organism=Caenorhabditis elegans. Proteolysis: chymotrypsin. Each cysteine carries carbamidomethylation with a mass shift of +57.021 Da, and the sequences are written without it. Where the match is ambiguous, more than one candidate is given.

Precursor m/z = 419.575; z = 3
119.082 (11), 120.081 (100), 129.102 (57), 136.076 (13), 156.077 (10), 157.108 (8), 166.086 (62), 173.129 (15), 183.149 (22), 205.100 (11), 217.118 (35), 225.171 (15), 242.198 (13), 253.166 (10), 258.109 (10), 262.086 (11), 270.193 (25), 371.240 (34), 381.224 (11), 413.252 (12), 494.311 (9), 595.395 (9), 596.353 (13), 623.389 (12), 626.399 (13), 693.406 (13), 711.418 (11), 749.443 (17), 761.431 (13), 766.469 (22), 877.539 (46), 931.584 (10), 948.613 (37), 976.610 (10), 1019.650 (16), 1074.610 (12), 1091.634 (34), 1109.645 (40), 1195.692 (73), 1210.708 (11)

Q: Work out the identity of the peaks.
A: 166.086 (y1) | 761.431 (y6) | 381.224 (y6++) | 270.193 (b2) | 749.443 (b6) | 877.539 (b7) | 976.610 (b8) | 1091.634 (b9) | 253.166 (b2-NH3) | 1074.610 (b9-NH3) | 242.198 (a2) | 371.240 (a3) | 948.613 (a8) | 596.353 (internal PRKVD) | 693.406 (internal PPRKVD) | 120.081 (imm(F))

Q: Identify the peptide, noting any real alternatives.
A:
- RIEPPRKVDF - firm

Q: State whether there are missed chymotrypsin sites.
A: None.

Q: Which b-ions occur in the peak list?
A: b2, b6, b7, b8 and b9.

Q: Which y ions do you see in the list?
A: y1 and y6.

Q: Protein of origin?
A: RNA polymerase II-associated factor 1 homolog (pafo-1, P90783), residues 10 to 19.